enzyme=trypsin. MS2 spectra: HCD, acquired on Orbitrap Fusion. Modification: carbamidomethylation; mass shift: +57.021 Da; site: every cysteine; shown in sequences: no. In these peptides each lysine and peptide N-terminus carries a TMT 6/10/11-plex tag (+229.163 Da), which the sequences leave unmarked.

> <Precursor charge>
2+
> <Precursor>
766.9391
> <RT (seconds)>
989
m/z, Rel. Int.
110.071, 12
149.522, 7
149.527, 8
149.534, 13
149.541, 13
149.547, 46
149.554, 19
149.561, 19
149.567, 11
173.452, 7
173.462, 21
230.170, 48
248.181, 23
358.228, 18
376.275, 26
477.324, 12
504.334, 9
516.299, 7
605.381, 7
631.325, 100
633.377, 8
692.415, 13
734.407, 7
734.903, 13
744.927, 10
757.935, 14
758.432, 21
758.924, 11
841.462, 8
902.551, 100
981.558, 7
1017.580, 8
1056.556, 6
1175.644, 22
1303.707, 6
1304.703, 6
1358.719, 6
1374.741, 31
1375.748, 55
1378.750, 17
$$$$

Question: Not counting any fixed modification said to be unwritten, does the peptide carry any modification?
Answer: No modifications to list.

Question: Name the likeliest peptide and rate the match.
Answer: QGTDPISQTK
Posterior probability: 99%
Close rivals: n/a

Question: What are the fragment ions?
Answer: {"whole tag": 230.170, "b1": 358.228, "y1": 376.275, "y2": 477.324, "b3": 516.299, "y3": 605.381, "b4": 631.325, "y4": 692.415, "prec-H2O++": 757.935, "prec-NH3++": 758.432, "b6": 841.462, "y6": 902.551, "y7": 1017.580, "b8": 1056.556, "y9": 1175.644}

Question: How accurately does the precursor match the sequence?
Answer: The deviation from the calculated m/z of 766.9379 is +1.6 ppm.

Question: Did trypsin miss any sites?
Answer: It has none.

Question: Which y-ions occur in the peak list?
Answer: y1, y2, y3, y4, y6, y7 and y9.

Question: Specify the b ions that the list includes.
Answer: b1, b3, b4, b6 and b8.